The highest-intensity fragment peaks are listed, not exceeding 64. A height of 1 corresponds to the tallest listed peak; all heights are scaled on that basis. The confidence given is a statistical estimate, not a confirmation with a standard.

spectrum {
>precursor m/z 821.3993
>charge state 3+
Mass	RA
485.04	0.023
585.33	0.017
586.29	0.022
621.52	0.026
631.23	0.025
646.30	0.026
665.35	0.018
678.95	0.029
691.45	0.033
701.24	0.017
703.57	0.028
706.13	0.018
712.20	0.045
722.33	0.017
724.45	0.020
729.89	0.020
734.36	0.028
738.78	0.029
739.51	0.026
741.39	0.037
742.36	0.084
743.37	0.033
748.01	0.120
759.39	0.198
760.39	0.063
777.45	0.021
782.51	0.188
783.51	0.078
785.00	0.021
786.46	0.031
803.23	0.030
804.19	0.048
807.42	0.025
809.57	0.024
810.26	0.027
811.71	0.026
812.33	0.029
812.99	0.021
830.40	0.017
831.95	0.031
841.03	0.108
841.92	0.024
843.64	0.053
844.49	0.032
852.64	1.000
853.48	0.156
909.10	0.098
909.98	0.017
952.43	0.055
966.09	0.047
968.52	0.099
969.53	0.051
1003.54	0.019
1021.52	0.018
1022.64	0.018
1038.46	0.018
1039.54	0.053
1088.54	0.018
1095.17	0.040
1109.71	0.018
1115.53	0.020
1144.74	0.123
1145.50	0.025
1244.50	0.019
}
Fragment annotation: {"y_11^2+": 621.52, "b_6": 646.30, "y_12^2+": 678.95, "b_7-H2O": 741.39, "b_7-NH3": 742.36, "b_7": 759.39, "b_7 M+1": 760.39, "y_15^2+": 852.64, "y_16^2+": 909.10, "y_17^2+": 966.09, "b_20^2+": 1095.17, "y_10 or b_21^2+": 1144.74}
Assignment: AMDTLNIPYSDPANEENSLLVR
How sure: 99%
Runners-up: none found
Error: -1.4 ppm | Bonds covered: 6 of 21 | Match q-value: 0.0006 | Protein match: Guanine nucleotide-binding protein subunit alpha (CGI_10011708, K1QAV0) | Residues: 87-108 | Species: Magallana gigas | Precursor neutral mass: 2461.176 Da | Order not fixed by the main ion series: A1-L5, P8-S10, P12-L20, V21-R22

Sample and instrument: The sample originates from Magallana gigas. The sample: material: gill mitochondria; extract: phosphoprotein-enriched mitochondrial proteins. The digesting enzyme was trypsin. The fragment scans are low resolution (about ±0.5 m/z).